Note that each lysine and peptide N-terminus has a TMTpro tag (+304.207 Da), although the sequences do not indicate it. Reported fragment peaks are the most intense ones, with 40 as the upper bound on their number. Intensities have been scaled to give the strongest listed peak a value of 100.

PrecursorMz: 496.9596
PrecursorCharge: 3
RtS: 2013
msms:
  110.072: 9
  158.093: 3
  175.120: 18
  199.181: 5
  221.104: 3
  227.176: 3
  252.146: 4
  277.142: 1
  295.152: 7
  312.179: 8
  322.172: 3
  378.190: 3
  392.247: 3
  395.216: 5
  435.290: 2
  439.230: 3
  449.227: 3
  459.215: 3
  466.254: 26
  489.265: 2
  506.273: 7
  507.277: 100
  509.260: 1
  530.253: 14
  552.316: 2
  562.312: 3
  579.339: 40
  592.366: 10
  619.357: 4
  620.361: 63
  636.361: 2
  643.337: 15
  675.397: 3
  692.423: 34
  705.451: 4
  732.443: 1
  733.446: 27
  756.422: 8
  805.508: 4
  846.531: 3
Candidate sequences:
1. SDIIILAM(ox)HR (99%)
Modified residues: oxidation on M8
Chemical formula: C59[13C]7H114N16[15N]2O18S
Theoretical neutral mass: 1487.8455 Da
Error: +7.7 ppm
Bond coverage: 9 of 9
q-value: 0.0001
Organism: Mus musculus
Peak labels:
m/z 175.12: y1
m/z 312.18: y2
m/z 459.22: y3
m/z 530.25: y4
m/z 643.34: y5
m/z 322.17: y5^2
m/z 756.42: y6
m/z 392.25: b1
m/z 507.28: b2
m/z 620.36: b3
m/z 733.45: b4
m/z 846.53: b5
m/z 158.09: y1-NH3
m/z 295.15: y2-NH3
m/z 395.22: y3-CH4SO
m/z 466.25: y4-CH4SO
m/z 579.34: y5-CH4SO
m/z 692.42: y6-CH4SO
m/z 805.51: y7-CH4SO
m/z 489.27: b2-H2O
m/z 592.37: a3
m/z 705.45: a4
m/z 199.18: internal II-CO
m/z 227.18: internal II
m/z 110.07: imm. H

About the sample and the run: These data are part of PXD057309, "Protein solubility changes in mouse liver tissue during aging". This one is from Mus musculus. Experimental condition: run type: fraction series; material: liver; fraction: 48. The digesting enzyme was trypsin. The mass spectrometer used was Orbitrap Exploris 480, with HCD as the fragmentation method.